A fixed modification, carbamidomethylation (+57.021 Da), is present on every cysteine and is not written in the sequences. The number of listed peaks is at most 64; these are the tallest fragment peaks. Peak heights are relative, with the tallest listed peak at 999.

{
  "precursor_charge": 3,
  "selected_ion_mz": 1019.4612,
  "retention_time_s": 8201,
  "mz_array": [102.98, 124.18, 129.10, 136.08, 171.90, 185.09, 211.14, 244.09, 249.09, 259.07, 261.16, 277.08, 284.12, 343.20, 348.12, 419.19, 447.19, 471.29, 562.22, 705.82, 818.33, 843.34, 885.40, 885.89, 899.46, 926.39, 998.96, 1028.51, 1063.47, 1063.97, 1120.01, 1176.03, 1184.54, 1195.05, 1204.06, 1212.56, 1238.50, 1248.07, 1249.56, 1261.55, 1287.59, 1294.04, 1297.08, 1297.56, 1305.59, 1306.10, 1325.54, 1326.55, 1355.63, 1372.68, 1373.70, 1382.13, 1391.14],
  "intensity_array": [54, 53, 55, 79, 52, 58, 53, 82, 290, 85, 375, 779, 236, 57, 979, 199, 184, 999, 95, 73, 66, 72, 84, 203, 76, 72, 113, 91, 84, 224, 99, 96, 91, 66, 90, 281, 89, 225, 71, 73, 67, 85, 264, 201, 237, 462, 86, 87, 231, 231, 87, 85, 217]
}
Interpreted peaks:
261.16  y2 +NK
471.29  y4 +PI
899.46  y7 +NWQ
1028.51  y8 +E
1372.68  y12
885.40  y15^2 +PFD(k)
998.96  y18^2 +GGL
1063.47  y19^2 +E
1120.01  y20^2 +I
1212.56  y22^2 +GQ
1248.07  y23^2 +A
1305.59  y24^2 +D
277.08  b2 +M(ox)E
348.12  b3 +A
447.19  b4 +V
562.22  b5 +D
818.33  b8 +AGQ
1287.59  b13
129.10  y1-H2O
1204.06  y22-NH3^2
1297.08  y24-NH3^2
1382.13  y26-NH3^2
259.07  b2-H2O
284.12  b3-CH4SO
249.09  a2
419.19  a4
211.14  internal-LP
244.09  internal-EN
1306.10  y24^2 13C
Plausible peptides:
1) M(ox)EAVDAGQIEGGLPFDGSSIENWQPINK and a potassium ion in place of a proton (+37.956 Da), position not fixed by the fragments [90%]
Neutral mass: 3055.362 Da

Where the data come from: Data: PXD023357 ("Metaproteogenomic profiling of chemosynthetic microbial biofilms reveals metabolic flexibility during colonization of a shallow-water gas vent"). The sample: organism: microbial mat metagenome (Epsilon- and Gammaproteobacteria); material: filamentous microbial biofilm; setting: shallow-water marine gas vent, about 3 m depth; extract: total protein, Laemmli buffer and urea, in-gel trypsin digest; method: label-free nanoLC-MS/MS, C18, Q Exactive HF, data-dependent acquisition. The protease here was trypsin.